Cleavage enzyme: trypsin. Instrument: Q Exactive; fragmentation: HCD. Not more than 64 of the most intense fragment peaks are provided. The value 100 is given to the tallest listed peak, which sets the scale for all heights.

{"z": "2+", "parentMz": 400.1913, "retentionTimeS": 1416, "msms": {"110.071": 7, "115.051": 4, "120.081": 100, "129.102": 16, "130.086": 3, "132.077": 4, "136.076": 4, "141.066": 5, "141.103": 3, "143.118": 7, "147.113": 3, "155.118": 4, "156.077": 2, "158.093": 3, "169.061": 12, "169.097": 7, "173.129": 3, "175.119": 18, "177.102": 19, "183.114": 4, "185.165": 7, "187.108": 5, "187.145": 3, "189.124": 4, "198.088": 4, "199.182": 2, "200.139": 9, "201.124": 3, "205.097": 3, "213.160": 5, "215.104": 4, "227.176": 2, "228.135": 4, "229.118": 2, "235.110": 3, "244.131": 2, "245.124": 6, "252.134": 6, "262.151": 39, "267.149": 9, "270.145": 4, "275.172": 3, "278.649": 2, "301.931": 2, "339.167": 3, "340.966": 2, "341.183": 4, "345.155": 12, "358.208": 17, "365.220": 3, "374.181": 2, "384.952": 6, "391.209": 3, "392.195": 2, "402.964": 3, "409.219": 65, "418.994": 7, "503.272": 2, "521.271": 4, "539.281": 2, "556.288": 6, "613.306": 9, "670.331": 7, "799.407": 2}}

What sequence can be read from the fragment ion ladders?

The precursor's neutral mass is 798.368 Da, given m/z 400.1913 and charge 2+.

y-ion ladder, read starting at the C-terminus, from H2O plus a proton (19.018):
y1 175.119: +156.101 = R
y2 262.151: +87.032 = S
y3 409.219: +147.068 = F
y4 556.288: +147.069 = F
y5 613.306: +57.018 = G
y6 670.331: +57.025 = G
Subtract the last y ion from the whole peptide (MH+): 129.04 = E

For the matched peptide, EGGFFSR, the calculated mass is 798.366 Da.

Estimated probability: 99%
Peak labels: y1 +R (175.119); y2 +S (262.151); y3 +F (409.219); y4 +F (556.288); y4^2+ (278.649); y5 +G (613.306); y6 +G (670.331); y1-NH3 (158.093); y2-NH3 (245.124); y3-H2O (391.209); y3-NH3 (392.195); b2-H2O (169.061); internal GG (115.051); internal GF-CO (177.102); internal GF (205.097); internal FS (235.110); imm. F (120.081)